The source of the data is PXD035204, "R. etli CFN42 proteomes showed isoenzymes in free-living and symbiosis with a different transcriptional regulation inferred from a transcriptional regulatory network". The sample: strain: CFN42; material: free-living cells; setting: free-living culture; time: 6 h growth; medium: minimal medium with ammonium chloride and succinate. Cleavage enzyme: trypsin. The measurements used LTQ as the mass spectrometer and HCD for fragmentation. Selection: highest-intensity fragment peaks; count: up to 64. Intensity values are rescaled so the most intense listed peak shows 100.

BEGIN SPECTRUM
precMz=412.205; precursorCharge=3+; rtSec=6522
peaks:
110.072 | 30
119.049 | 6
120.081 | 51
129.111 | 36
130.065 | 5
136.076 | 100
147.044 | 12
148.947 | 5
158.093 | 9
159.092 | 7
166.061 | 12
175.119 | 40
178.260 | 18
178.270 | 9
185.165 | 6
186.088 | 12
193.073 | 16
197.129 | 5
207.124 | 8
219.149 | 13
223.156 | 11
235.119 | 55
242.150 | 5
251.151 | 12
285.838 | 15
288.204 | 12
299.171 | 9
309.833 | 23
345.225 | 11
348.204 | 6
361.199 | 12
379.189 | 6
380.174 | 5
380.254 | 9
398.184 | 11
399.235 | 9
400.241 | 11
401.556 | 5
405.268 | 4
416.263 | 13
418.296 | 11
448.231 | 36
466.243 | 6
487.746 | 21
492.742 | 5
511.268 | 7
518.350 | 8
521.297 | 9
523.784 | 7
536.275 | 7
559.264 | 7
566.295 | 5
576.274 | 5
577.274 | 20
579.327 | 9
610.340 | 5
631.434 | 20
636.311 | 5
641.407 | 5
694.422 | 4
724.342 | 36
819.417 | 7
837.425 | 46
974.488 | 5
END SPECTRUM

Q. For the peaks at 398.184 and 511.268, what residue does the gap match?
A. They sit 113.084 apart, and that matches leucine or isoleucine (L/I) (residue mass 113.084).

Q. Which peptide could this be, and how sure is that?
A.
1. YPHLFESWR, 0.99

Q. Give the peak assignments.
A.
Imm-H: 110.072
Imm-F: 120.081
Imm-Y: 136.076
y(1)-NH3+: 158.093
Imm-W: 159.092
y(1)+: 175.119
int. PH-CO: 207.124
int. HL-CO: 223.156
int. PH: 235.119
int. HL: 251.151
int. PHL: 348.204
y(2)+: 361.199
b(3)-H2O+: 380.174
b(3)+: 398.184
y(3)+: 448.231
y(7)++: 487.746
b(4)+: 511.268
y(8)++: 536.275
y(4)-H2O+: 559.264
y(4)+: 577.274
y(5)+: 724.342
y(6)-H2O+: 819.417
y(6)+: 837.425
y(7)+: 974.488

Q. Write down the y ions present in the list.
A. y1, y2, y3, y4, y5, y6, y7 and y8.

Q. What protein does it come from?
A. Probable transcriptional regulator protein, TetR family (RHE_PE00014, Q2K009), residues 123 to 131.